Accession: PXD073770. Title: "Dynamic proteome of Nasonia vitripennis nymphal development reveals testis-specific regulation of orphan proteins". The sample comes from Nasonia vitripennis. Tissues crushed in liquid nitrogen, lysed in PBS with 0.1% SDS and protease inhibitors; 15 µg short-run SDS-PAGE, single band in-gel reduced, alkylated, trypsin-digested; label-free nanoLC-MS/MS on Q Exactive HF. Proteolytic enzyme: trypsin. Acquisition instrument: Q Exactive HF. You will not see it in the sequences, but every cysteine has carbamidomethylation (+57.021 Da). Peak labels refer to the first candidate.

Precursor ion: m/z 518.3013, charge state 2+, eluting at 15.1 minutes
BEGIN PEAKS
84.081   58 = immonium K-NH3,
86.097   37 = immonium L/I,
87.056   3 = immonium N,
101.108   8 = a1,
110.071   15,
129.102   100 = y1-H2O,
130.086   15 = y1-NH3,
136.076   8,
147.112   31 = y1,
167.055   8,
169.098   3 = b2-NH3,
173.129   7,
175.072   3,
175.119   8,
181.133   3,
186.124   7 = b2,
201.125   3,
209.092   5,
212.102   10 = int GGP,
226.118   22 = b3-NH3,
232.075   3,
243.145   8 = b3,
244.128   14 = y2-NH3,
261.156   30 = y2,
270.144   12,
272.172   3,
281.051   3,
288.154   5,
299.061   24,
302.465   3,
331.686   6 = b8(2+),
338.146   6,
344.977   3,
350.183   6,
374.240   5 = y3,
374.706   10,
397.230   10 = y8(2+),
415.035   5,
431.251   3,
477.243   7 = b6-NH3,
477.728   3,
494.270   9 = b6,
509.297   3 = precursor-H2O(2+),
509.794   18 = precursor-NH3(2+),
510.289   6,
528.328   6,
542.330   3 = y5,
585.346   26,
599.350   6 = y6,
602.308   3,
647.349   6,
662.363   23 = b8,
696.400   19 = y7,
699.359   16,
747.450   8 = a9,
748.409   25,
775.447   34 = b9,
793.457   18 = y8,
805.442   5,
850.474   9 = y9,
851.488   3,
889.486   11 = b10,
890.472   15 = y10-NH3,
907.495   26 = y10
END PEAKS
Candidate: KGGPPGPALNK
Assignment confidence: confident, 99%
Mods: none
Calculated monoisotopic mass: 1034.5873 Da
Mass error: +0.7 ppm
Intensity explained: 70%
Backbone bonds with an ion: 9 of 10
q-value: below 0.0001
Protein match: Eukaryotic translation initiation factor 3 subunit A (100116055, A0A7M7GFH7)
Location: 900-910
Measured neutral mass: 1034.588 Da
Order not shown by the fragments: P7-A8
Probably co-isolated: SSIYGGAKPR, 2+, precursor 518.28. Ions: b2 = 175.072; y1 = 175.119; y2 = 272.172; b3 = 288.154; y5 = 528.328; y6 = 585.346; y7 = 748.409